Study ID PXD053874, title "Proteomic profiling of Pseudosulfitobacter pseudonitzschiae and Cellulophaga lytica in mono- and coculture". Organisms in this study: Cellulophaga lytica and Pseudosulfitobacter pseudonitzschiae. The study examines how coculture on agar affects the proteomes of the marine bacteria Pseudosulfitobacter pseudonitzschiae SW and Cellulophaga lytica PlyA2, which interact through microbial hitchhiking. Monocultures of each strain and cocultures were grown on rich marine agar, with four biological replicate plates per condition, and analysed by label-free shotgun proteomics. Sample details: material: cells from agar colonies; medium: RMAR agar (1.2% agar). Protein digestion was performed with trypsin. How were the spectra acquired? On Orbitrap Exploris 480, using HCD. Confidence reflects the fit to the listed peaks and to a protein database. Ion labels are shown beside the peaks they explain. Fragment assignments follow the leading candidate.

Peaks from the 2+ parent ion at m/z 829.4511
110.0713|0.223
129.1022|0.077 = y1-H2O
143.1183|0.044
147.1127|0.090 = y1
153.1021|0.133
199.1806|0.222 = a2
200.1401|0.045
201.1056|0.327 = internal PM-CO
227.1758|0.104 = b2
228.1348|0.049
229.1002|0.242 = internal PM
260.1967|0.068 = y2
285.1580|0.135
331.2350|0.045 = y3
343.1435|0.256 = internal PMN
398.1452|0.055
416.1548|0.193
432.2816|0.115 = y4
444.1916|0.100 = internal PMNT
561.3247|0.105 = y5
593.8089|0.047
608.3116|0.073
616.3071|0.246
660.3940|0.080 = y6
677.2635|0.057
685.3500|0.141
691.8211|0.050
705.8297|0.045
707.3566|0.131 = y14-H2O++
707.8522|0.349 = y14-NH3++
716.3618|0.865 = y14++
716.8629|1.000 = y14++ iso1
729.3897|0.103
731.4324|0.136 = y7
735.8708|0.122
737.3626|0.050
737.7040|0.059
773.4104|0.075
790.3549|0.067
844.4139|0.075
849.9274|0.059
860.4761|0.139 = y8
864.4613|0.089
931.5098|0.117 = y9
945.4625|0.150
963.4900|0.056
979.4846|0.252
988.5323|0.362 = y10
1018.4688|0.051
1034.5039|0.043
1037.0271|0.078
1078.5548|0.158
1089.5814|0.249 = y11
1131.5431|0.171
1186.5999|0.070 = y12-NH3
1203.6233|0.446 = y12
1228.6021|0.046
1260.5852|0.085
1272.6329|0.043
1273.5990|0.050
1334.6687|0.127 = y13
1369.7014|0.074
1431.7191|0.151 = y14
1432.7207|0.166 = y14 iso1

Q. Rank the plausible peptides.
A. LLPMNTGAEAVETALK
Assignment confidence: 99%
Further peaks fit a co-eluting peptide: GINLEWTDIPEGTGR/2 at m/z 829.41, with b3 285.1580, y6 616.3071, y7 729.3897, y8 844.4139, y9 945.4625, y10 1131.5431, y11 1260.5852